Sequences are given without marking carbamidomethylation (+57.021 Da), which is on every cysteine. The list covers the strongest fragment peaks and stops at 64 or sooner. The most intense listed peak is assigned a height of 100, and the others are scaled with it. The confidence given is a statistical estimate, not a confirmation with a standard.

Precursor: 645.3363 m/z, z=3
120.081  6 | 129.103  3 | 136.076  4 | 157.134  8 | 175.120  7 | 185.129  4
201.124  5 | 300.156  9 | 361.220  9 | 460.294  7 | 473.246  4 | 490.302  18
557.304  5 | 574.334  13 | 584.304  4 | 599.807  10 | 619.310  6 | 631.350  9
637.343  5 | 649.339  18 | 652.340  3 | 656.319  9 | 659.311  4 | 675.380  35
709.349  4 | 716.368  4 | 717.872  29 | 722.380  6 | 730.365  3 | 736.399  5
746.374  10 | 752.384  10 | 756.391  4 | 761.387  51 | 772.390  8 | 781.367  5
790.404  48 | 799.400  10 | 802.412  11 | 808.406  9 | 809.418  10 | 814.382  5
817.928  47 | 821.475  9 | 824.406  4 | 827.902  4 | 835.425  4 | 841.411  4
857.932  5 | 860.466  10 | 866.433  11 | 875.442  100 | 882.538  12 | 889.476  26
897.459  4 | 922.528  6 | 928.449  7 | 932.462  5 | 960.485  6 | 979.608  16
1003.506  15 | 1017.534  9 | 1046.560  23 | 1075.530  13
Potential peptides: not identified

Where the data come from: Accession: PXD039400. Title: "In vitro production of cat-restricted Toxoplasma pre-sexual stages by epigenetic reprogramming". The study's record names Homo sapiens and Toxoplasma gondii RH. Conditions of this sample: strain: RH AP2XII-1 mAID / AP2XI-2 mAID; material: infected human foreskin fibroblast cells; genotype: AP2XII-1 and AP2XI-2 conditional double knockdown (auxin-inducible degron); treatment: indole-3-acetic acid (AP2 depletion); time: 48 h; medium: DMEM with 10% fetal bovine serum. Proteins were proteolysed with trypsin. Measured on Q Exactive HF.